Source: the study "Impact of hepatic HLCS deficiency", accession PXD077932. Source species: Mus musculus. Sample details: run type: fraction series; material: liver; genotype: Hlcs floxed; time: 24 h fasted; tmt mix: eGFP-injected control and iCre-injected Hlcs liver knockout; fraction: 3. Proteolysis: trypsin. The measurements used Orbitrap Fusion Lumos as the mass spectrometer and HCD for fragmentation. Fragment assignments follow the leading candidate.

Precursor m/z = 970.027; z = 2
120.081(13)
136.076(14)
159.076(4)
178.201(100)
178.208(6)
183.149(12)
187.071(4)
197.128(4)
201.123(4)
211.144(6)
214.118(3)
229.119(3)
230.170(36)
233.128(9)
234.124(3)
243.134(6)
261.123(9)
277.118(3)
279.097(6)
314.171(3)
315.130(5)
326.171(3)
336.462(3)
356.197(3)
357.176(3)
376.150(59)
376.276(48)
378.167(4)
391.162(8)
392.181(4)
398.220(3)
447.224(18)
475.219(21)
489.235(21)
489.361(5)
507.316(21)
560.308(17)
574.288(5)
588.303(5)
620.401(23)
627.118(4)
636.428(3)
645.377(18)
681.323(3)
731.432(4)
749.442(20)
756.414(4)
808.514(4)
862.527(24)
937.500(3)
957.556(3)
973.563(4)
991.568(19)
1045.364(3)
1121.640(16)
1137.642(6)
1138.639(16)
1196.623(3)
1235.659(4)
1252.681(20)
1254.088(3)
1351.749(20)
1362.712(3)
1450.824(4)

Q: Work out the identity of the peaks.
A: 120.081 imm. F | 136.076 imm. Y | 183.149 a2 | 211.144 b2 | 214.118 internal VN | 230.170 whole tag | 233.128 internal PY-CO | 243.134 internal EI | 261.123 internal PY | 277.118 internal FE | 279.097 internal YD | 314.171 internal DVV | 356.197 b3-H2O | 376.150 internal PYD | 376.276 y1 | 378.167 internal YDV | 391.162 internal NFE | 475.219 internal PYDV | 489.235 b4 | 507.316 y2 | 560.308 a5 | 574.288 internal PYDVV | 588.303 b5 | 620.401 y3 | 731.432 y4-H2O | 749.442 y4 | 862.527 y5 | 973.563 y6-H2O | 991.568 y6 | 1138.639 y7 | 1235.659 y8-NH3 | 1252.681 y8 | 1351.749 y9 | 1450.824 y10

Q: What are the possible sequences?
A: {"LPYDVVNFEIELMK(tmt)": "near certain"}

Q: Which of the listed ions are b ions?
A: b2, b4 and b5.